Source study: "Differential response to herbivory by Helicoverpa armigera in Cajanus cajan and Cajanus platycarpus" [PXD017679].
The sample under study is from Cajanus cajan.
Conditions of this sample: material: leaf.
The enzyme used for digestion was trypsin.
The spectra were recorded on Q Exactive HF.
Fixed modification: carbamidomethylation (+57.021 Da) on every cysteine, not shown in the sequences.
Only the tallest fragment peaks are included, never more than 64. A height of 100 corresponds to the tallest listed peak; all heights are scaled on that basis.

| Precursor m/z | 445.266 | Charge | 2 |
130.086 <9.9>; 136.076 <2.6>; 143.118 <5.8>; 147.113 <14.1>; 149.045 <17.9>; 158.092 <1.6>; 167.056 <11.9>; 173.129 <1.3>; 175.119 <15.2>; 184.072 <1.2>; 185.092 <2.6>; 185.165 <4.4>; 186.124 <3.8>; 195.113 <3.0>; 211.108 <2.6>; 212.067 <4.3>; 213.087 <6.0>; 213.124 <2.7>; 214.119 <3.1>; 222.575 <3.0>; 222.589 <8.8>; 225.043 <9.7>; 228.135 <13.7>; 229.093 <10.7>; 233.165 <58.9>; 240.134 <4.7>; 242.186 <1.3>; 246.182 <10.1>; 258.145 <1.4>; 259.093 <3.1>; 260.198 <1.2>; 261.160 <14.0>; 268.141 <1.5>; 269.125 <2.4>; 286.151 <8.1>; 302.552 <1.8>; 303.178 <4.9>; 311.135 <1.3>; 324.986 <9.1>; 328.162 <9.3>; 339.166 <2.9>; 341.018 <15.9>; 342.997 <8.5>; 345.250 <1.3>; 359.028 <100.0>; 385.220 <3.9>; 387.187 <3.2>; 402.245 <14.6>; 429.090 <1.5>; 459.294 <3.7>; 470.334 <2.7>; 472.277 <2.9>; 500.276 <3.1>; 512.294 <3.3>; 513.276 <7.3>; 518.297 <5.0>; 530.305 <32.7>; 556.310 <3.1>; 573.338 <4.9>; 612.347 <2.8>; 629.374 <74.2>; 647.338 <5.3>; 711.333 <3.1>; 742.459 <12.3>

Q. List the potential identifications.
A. {"FLVQVQR": "99%"}

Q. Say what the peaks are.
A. y1-NH3 = 158.092 | y1 = 175.119 | int VQ = 228.135 | a2 = 233.165 | b2 = 261.160 | y2-NH3 = 286.151 | y2 = 303.178 | y3-NH3 = 385.220 | y3 = 402.245 | y4-H2O = 512.294 | y4-NH3 = 513.276 | y4 = 530.305 | y5-NH3 = 612.347 | y5 = 629.374 | y6 = 742.459
Probably co-isolated: FIKEEINNVVK/3 at m/z 444.92, with y1 = 147.113 | y2 = 246.182 | y3 = 345.250 | y4 = 459.294 | b4 = 518.297 | y5 = 573.338 | b5 = 647.338